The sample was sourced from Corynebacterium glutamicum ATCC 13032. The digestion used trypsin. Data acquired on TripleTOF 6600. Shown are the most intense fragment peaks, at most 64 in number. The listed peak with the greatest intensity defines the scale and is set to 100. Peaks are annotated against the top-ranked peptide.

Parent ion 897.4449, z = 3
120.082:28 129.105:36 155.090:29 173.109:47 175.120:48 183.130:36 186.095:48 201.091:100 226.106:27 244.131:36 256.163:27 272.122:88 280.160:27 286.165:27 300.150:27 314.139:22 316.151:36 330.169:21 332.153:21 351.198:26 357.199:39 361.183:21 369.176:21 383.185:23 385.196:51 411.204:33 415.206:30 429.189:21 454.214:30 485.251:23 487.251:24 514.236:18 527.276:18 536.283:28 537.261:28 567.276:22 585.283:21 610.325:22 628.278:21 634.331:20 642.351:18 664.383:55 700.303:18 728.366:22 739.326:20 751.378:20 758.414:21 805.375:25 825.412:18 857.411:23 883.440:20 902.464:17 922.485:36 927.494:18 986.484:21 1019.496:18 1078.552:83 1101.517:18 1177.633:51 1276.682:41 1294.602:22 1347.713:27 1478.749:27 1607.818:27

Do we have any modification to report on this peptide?
No, nothing to report.

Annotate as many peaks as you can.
{"175.12": "y1", "201.09": "b2", "244.13": "a3", "256.16": "int(ALA)", "272.12": "b3", "536.28": "y4", "567.28": "b6-H2O", "585.28": "b6", "664.38": "y5", "1078.55": "y9", "1177.63": "y10", "1276.68": "y11", "1347.71": "y12", "1478.75": "y13", "1607.82": "y14"}

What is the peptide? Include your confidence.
{"AEALAEALEGQEMAVVGVEEKPYTR": 0.99}

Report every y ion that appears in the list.
y1, y4, y5, y9, y10, y11, y12, y13 and y14.

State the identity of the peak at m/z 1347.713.
The ion at m/z 1347.713 is y12, corresponding to the last 12 residues (AVVGVEEKPYTR), charge 1+.

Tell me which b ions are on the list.
b2, b3 and b6.